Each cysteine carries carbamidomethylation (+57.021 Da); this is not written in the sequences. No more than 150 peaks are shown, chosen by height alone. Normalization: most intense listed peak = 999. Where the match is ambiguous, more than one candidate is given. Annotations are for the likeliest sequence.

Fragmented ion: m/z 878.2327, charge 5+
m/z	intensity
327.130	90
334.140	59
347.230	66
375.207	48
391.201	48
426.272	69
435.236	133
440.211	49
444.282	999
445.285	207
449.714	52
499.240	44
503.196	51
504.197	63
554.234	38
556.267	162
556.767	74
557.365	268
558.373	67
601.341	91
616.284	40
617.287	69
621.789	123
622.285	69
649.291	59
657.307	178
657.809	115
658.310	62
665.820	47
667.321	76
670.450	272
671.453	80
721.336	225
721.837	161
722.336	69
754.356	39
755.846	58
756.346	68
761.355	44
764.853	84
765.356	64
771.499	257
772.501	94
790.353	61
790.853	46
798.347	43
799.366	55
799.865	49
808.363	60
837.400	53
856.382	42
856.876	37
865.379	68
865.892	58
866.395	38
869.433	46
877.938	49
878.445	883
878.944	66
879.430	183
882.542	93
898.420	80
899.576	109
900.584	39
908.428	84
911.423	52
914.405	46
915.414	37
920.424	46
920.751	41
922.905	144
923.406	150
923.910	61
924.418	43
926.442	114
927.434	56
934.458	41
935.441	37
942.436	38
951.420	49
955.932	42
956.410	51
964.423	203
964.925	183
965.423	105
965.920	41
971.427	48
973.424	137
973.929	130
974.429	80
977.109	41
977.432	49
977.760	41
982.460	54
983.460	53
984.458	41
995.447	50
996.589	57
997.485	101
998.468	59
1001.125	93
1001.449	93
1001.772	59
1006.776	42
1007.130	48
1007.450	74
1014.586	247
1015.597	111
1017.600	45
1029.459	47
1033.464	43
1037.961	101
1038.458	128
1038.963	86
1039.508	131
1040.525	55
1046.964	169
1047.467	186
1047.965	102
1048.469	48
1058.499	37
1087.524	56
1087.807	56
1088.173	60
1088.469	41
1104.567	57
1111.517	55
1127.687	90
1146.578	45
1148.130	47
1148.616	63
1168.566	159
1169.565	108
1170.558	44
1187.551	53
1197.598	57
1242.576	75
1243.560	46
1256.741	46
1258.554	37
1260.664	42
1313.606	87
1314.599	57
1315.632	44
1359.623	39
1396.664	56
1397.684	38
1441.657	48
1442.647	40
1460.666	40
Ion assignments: y3 at 347.230, y4 at 444.282, y5 at 557.365, y6 at 670.450, y7 at 771.499, y9 at 1014.586, y10 at 1127.687, y21 2+ at 1148.130, b4 at 435.236, b7 at 761.355, b8 at 898.420, b8 2+ at 449.714, b9 at 997.485, b9 2+ at 499.240, b10 at 1111.517, b10 2+ at 556.267, b11 at 1242.576, b11 2+ at 621.789, b12 at 1313.606, b12 2+ at 657.307, b13 at 1441.657, b13 2+ at 721.336, b14 2+ at 764.853, b15 2+ at 808.363, b16 2+ at 865.379, b17 2+ at 922.905, b18 2+ at 973.424, b18 3+ at 649.291, b19 2+ at 1046.964, b25 3+ at 920.424, b28 3+ at 1006.776, y4-H2O at 426.272, y8-NH3 at 882.542, y9-H2O at 996.589, b14-H2O 2+ at 755.846, b14-NH3 2+ at 756.346, b15-H2O 2+ at 799.366, b16-H2O 2+ at 856.382, b17-NH3 2+ at 914.405, b18-H2O 2+ at 964.423, b19-H2O 2+ at 1037.961, internal PND at 327.130, internal PTAM[+15.9949]HI at 667.321, y4 M+1 at 445.285, b10 2+ M+1 at 556.767, y5 M+1 at 558.373, b11 2+ M+1 at 622.285, b12 2+ M+1 at 657.809, b12 2+ M+2 at 658.310, y6 M+1 at 671.453, b13 2+ M+1 at 721.837, b13 2+ M+2 at 722.336, b14 2+ M+1 at 765.356, y7 M+1 at 772.501, b15-H2O 2+ M+1 at 799.865, b16-H2O 2+ M+1 at 856.876, b25 3+ M+1 at 920.751, b17 2+ M+1 at 923.406, b17 2+ M+2 at 923.910, b17 2+ M+3 at 924.418, b18-H2O 2+ M+1 at 964.925, b18-H2O 2+ M+2 at 965.423, b18-H2O 2+ M+3 at 965.920, b18 2+ M+1 at 973.929, b18 2+ M+2 at 974.429, y9 M+1 at 1015.597, b19-H2O 2+ M+1 at 1038.458, b19-H2O 2+ M+2 at 1038.963, b19 2+ M+1 at 1047.467, b19 2+ M+2 at 1047.965, b19 2+ M+3 at 1048.469, b12 M+1 at 1314.599
Sequence: TPVHPNDHVNMAQSSNDTFPTAM[+15.9949]HISTAIEIDQTLLPSLK
Chance of being right: 0.98
Competing matches: none in contention
Modifications: oxidation on M23 | Mass error: +0.2 ppm | Cleavages seen: 23 of 39 | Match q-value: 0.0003 | Observed mass: 4386.127 Da | Order not shown by the fragments: T1-H4, P5-D7, P20-I25, S26-A28, I29-E30, D32-Q33, S38-K40

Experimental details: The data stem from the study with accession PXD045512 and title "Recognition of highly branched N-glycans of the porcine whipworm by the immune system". The sample was taken from Trichuris suis. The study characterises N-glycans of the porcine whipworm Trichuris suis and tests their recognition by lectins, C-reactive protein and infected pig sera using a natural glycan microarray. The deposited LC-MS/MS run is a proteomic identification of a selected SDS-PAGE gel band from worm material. Cleavage enzyme: trypsin. Instrument of acquisition: Q Exactive.